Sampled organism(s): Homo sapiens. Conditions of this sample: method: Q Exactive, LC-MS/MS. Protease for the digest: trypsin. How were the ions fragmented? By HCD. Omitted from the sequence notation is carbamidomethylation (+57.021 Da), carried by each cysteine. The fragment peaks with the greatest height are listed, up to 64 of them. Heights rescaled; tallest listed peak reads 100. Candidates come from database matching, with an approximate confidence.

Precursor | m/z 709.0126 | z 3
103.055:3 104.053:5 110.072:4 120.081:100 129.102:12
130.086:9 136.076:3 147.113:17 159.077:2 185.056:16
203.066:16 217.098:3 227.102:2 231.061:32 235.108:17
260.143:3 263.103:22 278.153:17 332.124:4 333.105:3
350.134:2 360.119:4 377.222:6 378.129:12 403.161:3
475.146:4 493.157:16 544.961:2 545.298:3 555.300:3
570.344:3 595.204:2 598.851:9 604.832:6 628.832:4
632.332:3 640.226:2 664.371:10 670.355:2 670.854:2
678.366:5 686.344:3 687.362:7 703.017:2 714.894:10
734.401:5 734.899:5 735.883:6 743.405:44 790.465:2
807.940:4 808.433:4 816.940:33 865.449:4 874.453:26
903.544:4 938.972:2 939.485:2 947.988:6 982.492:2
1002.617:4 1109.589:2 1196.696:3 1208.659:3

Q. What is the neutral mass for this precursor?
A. Take the m/z, subtract 1.00728, multiply what remains by 3, and you get 2124.016 Da.

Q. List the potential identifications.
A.
- DDFDFGTMGHVIRGTVVMK [almost certain]

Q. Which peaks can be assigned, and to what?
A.
  104.053 imm M
  110.072 imm H
  120.081 imm F
  129.102 y1-H2O
  130.086 y1-NH3
  147.113 y1
  159.077 int GT
  203.066 a2
  231.061 b2
  235.108 int DF-CO
  260.143 y2-H2O
  263.103 int DF
  278.153 y2
  350.134 a3
  360.119 b3-H2O
  377.222 y3
  378.129 b3
  475.146 b4-H2O
  493.157 b4
  570.344 y10++
  598.851 y11++
  632.332 y17+++
  640.226 b5
  664.371 y12++
  714.894 y13++
  734.401 y14-H2O++
  734.899 y14-NH3++
  743.405 y14++
  790.465 y7
  807.940 y15-H2O++
  808.433 y15-NH3++
  816.940 y15++
  865.449 y16-H2O++
  874.453 y16++
  903.544 y8
  947.988 y17++
  1002.617 y9
  1196.696 y11